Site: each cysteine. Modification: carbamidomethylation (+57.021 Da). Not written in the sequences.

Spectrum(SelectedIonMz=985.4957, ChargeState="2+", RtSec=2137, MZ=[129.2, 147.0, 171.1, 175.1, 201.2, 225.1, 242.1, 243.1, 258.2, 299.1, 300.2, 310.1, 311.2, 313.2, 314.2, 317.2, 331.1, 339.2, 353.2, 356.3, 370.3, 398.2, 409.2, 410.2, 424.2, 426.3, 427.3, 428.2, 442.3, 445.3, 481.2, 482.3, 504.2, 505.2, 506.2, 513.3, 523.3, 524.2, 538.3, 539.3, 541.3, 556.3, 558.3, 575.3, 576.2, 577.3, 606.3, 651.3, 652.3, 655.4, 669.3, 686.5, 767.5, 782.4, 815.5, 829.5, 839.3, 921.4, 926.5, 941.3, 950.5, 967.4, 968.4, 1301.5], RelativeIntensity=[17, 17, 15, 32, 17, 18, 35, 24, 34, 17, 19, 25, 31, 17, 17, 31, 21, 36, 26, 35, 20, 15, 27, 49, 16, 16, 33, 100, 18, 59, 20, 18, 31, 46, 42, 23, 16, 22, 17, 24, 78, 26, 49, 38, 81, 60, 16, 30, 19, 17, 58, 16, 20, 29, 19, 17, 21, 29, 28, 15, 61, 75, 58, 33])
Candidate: QNLAELPASAAHSHTHASK - 0.99
Modified residues: none; Monoisotopic mass: 1968.9766 Da; Error: +0.1 ppm; Intensity explained: 25%; Bonds covered: 8 of 18; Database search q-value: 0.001; Order not shown by the fragments: N2-L3, P7-H12, S13-T15, H16-S18
Ion assignments:
* 669.3 = b6
* 410.2 = b4-NH3
* 339.2 = b3-NH3
* 356.3 = b3
* 1301.5 = y13
* 427.3 = b4
* 651.3 = b6-H2O or y13(2+)
* 921.4 = y18(2+)
* 409.2 = b4-H2O
* 556.3 = b5
* 539.3 = b5-NH3
* 767.5 = y7
* 442.3 = y4
* 225.1 = b2-H2O
* 538.3 = b5-H2O
* 147.0 = y1
* 129.2 = y1-H2O
* 424.2 = y4-H2O

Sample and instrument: The sample analysed here came from Salmonella phage SPN3US. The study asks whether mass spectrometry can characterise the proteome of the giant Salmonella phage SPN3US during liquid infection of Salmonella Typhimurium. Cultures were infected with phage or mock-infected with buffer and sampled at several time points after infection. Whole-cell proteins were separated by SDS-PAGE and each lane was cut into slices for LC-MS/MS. Experimental condition: material: cells; medium: M9CA medium with glucose. Protein digestion was performed with trypsin. The measurements were made on Orbitrap Fusion Lumos. Fragment tolerance: 0.5 m/z.